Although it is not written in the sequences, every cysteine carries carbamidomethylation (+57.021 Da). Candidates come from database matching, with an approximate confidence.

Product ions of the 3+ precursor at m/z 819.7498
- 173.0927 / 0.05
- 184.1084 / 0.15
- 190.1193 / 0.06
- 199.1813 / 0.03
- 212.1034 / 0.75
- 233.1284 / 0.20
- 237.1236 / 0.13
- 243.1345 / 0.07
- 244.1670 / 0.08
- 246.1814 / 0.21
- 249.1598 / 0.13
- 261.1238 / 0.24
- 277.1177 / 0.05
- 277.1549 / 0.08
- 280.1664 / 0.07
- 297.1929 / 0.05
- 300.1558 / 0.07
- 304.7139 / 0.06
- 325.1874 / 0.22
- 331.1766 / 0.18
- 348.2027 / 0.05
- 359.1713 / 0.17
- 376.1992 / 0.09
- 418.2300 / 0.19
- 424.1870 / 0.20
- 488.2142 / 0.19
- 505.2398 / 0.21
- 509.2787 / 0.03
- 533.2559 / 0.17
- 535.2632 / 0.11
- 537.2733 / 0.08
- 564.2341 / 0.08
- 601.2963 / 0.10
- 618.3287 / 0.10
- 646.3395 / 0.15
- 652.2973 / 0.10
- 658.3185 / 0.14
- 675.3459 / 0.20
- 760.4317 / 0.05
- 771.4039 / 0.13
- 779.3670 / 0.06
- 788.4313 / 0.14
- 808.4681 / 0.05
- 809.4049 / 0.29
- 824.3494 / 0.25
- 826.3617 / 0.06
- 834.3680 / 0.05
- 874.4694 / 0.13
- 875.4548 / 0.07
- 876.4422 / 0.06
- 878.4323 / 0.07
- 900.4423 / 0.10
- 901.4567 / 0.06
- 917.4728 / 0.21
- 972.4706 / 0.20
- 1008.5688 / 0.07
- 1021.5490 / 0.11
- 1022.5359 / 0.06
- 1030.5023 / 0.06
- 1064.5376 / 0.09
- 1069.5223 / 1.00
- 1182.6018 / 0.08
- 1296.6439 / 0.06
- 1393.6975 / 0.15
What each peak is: 246.1814 [y2 +VK]; 418.2300 [y4 +GD]; 533.2559 [y5 +D]; 646.3395 [y6 +I]; 809.4049 [y7 +Y]; 972.4706 [y8 +Y]; 1069.5223 [y9 +P]; 535.2632 [y9^2+]; 1182.6018 [y10 +L]; 1296.6439 [y11 +N]; 1393.6975 [y12 +P]; 675.3459 [b5]; 788.4313 [b6 +L]; 917.4728 [b7 +E]; 1064.5376 [b8 +F]; 601.2963 [b4-NH3]; 658.3185 [b5-NH3]; 771.4039 [b6-NH3]; 900.4423 [b7-NH3]; 184.1084 [internal-PN-CO]; 212.1034 [internal-PN]; 233.1284 [internal-PY-CO]; 243.1345 [internal-EL]; 249.1598 [internal-YI-CO]; 261.1238 [internal-PY]; 277.1177 [internal-FE]; 277.1549 [internal-YI]; 300.1558 [internal-ELG]; 325.1874 [internal-PNL]; 359.1713 [internal-FPN]; 424.1870 [internal-PYY]; 488.2142 [internal-EFPN]; 537.2733 [internal-LPYY]; 652.2973 [internal-PYYID]
Best hit: K(succ)FELGLEFPNLPYYIDGDVK, very likely, 90%
Mods: succinylation on K1
Bonds covered: 13 of 19
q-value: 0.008
Protein: Glutathione S-transferase class-mu 26 kDa isozyme (P08515)
Organism: Schistosoma japonicum
Stretches of unproven order: K1-G5, G17-D18, V19-K20

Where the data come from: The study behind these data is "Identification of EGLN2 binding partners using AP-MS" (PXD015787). The origin of the sample is Homo sapiens. Digested with trypsin. How were the spectra acquired? On Q Exactive, using HCD.